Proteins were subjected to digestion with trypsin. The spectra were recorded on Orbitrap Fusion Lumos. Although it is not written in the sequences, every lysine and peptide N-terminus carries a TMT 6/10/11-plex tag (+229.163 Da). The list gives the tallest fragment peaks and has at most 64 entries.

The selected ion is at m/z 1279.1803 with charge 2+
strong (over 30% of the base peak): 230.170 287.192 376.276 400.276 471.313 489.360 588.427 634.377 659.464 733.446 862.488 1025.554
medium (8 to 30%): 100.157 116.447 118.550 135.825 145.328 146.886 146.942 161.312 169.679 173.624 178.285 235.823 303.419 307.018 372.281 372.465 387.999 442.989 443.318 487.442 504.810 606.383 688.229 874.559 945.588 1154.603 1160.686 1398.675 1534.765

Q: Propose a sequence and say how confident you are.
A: GLAYVEYENESQASQAVLK [confident]

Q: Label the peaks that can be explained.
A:
| m/z | ion |
|---|---|
| 634.377 | b4 |
| 471.313 | b3 |
| 862.488 | b6 |
| 376.276 | y1 |
| 230.170 | tag ion |
| 400.276 | b2 |
| 489.360 | y2 |
| 733.446 | b5 |
| 1025.554 | b7 |
| 287.192 | b1 |
| 588.427 | y3 |
| 659.464 | y4 |
| 1160.686 | y9 |
| 443.318 | a3 |
| 874.559 | y6 |
| 606.383 | a4 |
| 1154.603 | b8 |
| 372.281 | a2 |
| 945.588 | y7 |

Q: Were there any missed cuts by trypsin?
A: None.

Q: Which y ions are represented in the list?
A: y1, y2, y3, y4, y6, y7 and y9.

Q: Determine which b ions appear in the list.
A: b1, b2, b3, b4, b5, b6, b7 and b8.